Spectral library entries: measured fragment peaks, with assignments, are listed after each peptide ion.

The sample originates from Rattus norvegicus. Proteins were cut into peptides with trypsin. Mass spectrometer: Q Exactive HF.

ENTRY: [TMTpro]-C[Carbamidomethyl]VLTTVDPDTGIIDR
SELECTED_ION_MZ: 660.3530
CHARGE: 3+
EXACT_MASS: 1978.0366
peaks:
886.462 : 1000 [y8]
564.313 : 604 [b2]
674.383 : 426 [y6]
677.397 : 364 [b3]
465.245 : 297 [b1]
861.481 : 254 [b5-H2O]
1001.489 : 228 [y9]
760.434 : 192 [b4-H2O]
175.119 : 177 [y1]
789.409 : 162 [y7]
778.445 : 161 [b4]
536.318 : 112 [a2]
185.092 : 107 [DP-CO internal]
843.471 : 104
573.335 : 97 [y5]
879.492 : 68 [b5]
173.128 : 61 [TV-CO internal]
1093.588 : 61 [b7]
213.087 : 61 [DP internal]
868.451 : 57 [y8-H2O]
1100.559 : 53 [y10]
805.452 : 43
1201.605 : 40 [y11]
833.486 : 39
771.398 : 39 [y7-H2O]
1302.653 : 37 [y12]
649.402 : 35 [a3]
201.123 : 32 [TV internal]
110.071 : 32
316.150 : 31 [TVD internal]
563.309 : 28
167.081 : 28
203.102 : 27 [TT internal]
869.437 : 26 [y8-NH3]
456.245 : 26
914.544 : 26
516.314 : 26 [y4]
484.240 : 25 [PDTGI internal]
120.081 : 25
835.464 : 23
371.156 : 23 [PDTG internal]
197.128 : 23
175.109 : 22 [TT-CO internal]
734.415 : 22
314.134 : 21 [PDT internal]
290.146 : 21 [y2]
374.236 : 21
451.320 : 20
323.224 : 19
233.126 : 19
772.383 : 19 [y7-NH3]
272.172 : 19
305.214 : 18 [intact tag]
1057.566 : 18
473.304 : 18
437.250 : 17 [a1]
538.352 : 17
817.452 : 17
273.119 : 17 [y2-NH3]
381.177 : 16
712.351 : 16
322.240 : 15
960.551 : 15 [b6-H2O]
464.242 : 15
//
Confidence: 0.99

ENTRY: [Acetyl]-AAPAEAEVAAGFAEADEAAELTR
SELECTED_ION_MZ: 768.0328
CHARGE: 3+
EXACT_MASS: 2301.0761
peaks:
120.081 : 1000 [F immonium]
975.475 : 654 [y9]
904.437 : 641 [y8]
1104.518 : 499 [y10]
789.410 : 430 [y7]
660.368 : 426 [y6]
796.384 : 401
1175.555 : 391 [y11]
298.140 : 336 [PAE internal]
498.220 : 329 [PAEAE internal]
589.331 : 317 [y5]
668.325 : 305
369.179 : 295 [APAE internal]
201.087 : 241 [AE internal]
1379.643 : 227 [y13]
451.320 : 199
597.288 : 194 [PAEAEV internal]
518.294 : 189 [y4]
175.119 : 182 [y1]
389.251 : 173 [y3]
282.146 : 154 [b3]
169.097 : 137 [AP internal]
1450.682 : 125 [y14]
739.362 : 122
943.454 : 119
276.167 : 116 [y2]
1521.719 : 114 [y15]
1086.507 : 102 [y10-H2O]
482.225 : 98 [b5]
353.182 : 97 [b4]
136.076 : 94
1014.489 : 92
867.420 : 89
1322.622 : 89 [y12]
553.262 : 83 [b6]
682.305 : 82 [b7]
771.399 : 82 [y7-H2O]
177.102 : 81 [GF-CO internal]
569.256 : 81
141.102 : 81 [AP-CO internal]
272.124 : 79 [AEA internal]
185.092 : 78 [b2]
173.092 : 76 [AE-CO internal]
316.114 : 72 [EAD internal]
635.405 : 72
348.257 : 66
781.374 : 65 [b8]
245.077 : 65 [DE internal]
276.134 : 62 [AGF internal]
300.156 : 59 [AEV internal]
305.215 : 55
778.374 : 55
548.373 : 55
387.150 : 54 [AEAD internal]
270.146 : 54
934.549 : 54
159.092 : 53
470.224 : 52
205.097 : 52 [GF internal]
201.123 : 50
110.071 : 49
323.225 : 46
957.462 : 44 [y9-H2O]
298.104 : 43 [EAD-H2O internal]
//
Confidence: 0.99

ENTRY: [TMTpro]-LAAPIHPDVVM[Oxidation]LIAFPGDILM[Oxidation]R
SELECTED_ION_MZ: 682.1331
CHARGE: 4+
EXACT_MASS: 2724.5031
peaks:
1464.821 : 1000 [b11]
1317.785 : 646 [b10]
1577.904 : 551 [b12]
120.081 : 489 [F immonium]
817.423 : 476 [y7]
753.425 : 437 [y7-CH4SO]
1218.716 : 361 [b9]
451.320 : 323
1363.741 : 311
907.569 : 217 [b6]
1119.649 : 192 [b8]
971.531 : 174 [y9-CH4SO]
1549.910 : 133 [a12]
1400.824 : 133 [b11-CH4SO]
1190.723 : 131 [a9]
1690.990 : 118 [b13]
348.257 : 113
136.076 : 112
770.509 : 99 [b5]
900.493 : 98 [y8-CH4SO]
720.372 : 97 [y6]
1035.530 : 94 [y9]
564.404 : 83
1762.025 : 81 [b14]
656.373 : 81 [y6-CH4SO]
159.092 : 79
110.071 : 77 [H immonium]
1289.790 : 76 [a10]
598.388 : 75
175.119 : 71 [y1]
484.324 : 65 [y4-CH4SO]
964.493 : 64 [y8]
1513.908 : 62 [b12-CH4SO]
583.326 : 60
230.170 : 59
560.373 : 58 [b3]
581.362 : 57
1730.780 : 55
1005.407 : 55
323.224 : 53
305.214 : 50 [intact tag]
418.298 : 45 [b1]
735.401 : 42
388.290 : 42
1662.999 : 39 [a13]
535.325 : 37
489.336 : 36 [b2]
1139.654 : 35
355.196 : 35
548.322 : 35 [y4]
270.109 : 35 [PGD internal]
508.341 : 34
1485.913 : 34
199.181 : 33
1065.591 : 32
244.166 : 32
497.781 : 31
766.391 : 31
469.269 : 31
859.392 : 31
383.192 : 30 [PGDI internal]
1626.990 : 30 [b13-CH4SO]
424.746 : 29
663.351 : 29 [y5]
//
Confidence: 0.99